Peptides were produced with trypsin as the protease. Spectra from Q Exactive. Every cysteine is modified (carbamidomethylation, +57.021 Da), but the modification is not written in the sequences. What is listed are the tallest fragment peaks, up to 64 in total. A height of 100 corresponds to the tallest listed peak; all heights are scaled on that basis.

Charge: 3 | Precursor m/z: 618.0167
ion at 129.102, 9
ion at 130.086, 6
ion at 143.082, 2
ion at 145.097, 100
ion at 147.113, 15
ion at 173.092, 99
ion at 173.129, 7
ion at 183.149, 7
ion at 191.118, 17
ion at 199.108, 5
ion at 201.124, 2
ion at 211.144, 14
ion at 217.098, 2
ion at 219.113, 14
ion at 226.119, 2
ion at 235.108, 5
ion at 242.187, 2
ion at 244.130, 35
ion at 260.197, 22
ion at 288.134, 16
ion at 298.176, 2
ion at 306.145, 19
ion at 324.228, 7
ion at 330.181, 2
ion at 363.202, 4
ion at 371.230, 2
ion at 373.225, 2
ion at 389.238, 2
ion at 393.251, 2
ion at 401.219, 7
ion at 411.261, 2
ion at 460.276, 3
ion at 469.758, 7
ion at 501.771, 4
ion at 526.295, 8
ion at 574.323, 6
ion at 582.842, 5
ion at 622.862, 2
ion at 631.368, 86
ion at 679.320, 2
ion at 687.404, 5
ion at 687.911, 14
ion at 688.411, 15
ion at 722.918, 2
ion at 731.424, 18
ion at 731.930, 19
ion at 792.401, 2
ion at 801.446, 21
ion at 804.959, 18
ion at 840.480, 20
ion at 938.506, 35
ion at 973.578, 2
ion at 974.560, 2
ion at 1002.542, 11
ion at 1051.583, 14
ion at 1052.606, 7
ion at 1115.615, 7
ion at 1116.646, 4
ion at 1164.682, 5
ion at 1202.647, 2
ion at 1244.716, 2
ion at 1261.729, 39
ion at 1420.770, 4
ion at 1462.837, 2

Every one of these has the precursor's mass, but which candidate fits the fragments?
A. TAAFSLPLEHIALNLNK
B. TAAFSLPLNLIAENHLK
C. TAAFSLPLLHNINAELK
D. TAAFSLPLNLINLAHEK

TAAFSLPLLHNINAELK, option C. Matched fragment ions of the b and y series: 15 for A, 15 for B, 21 for C and 14 for D.

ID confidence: firm
Identified fragments:
147.113	y1
260.197	y2
389.238	y3
460.276	y4
574.323	y5
687.404	y6
938.506	y8
469.758	y8++
1164.682	y10
582.842	y10++
1261.729	y11
631.368	y11++
687.911	y12++
731.424	y13++
804.959	y14++
840.480	y15++
173.092	b2
244.130	b3
801.446	b8
1051.583	b10
526.295	b10++
129.102	y1-H2O
130.086	y1-NH3
242.187	y2-H2O
371.230	y3-H2O
1244.716	y11-NH3
622.862	y11-NH3++
722.918	y13-NH3++
226.119	b3-H2O
145.097	a2
143.082	AA internal
173.129	SL-CO internal
183.149	LP-CO internal
191.118	AF-CO internal
201.124	SL internal
211.144	LP internal
217.098	FS-H2O internal
219.113	AF internal
235.108	FS internal
288.134	AFS-H2O internal
298.176	SLP internal
306.145	AFS internal
324.228	LPL internal
411.261	SLPL internal
688.411	PLLHNI internal
731.930	y13++ 13C